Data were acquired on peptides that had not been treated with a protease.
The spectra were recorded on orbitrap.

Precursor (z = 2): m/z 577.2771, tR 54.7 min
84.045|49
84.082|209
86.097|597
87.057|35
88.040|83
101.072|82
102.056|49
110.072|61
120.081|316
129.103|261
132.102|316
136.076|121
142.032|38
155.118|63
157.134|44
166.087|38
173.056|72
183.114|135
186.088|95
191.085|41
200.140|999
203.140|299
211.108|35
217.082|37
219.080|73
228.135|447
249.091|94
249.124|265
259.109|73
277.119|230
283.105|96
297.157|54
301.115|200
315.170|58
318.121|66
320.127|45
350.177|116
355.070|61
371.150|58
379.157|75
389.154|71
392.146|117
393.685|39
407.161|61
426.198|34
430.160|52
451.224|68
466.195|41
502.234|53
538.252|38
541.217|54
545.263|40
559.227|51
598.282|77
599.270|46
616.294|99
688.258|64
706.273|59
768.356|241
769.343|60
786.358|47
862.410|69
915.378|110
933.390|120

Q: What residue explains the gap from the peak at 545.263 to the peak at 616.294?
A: The distance between the peaks is 71.031, which fits the residue mass of alanine (A), 71.037.

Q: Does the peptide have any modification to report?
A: Yes, the peptide has oxidation on M9.

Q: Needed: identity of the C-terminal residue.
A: Leucine or isoleucine, i.e. L/I.

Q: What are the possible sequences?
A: NLSETASTM(ox)AL - 99%

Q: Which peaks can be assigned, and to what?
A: [(132.102, "y1"), (203.140, "y2"), (350.177, "y3"), (451.224, "y4"), (538.252, "y5"), (228.135, "b2"), (315.170, "b3"), (545.263, "b5"), (616.294, "b6"), (211.108, "b2-NH3"), (297.157, "b3-H2O"), (426.198, "b4-H2O"), (598.282, "b6-H2O"), (599.270, "b6-NH3"), (786.358, "b8-H2O"), (933.390, "b9-H2O"), (87.057, "a1"), (200.140, "a2"), (191.085, "internal-M(ox)A-CO"), (217.082, "internal-SE"), (219.080, "internal-M(ox)A"), (249.091, "internal-TM(ox)"), (320.127, "internal-TM(ox)A"), (407.161, "internal-ASTM(ox)"), (84.045, "imm. E-H2O"), (86.097, "imm. L/I"), (102.056, "imm. E")]

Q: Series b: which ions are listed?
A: b2, b3, b5 and b6.

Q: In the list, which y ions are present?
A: y1, y2, y3, y4 and y5.

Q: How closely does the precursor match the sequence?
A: A theoretical m/z of 577.2739 puts the error at +5.5 ppm.

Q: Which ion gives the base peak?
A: The signal at m/z 200.140 corresponds to a2, namely the first 2 residues (NL), charge 1+, minus CO.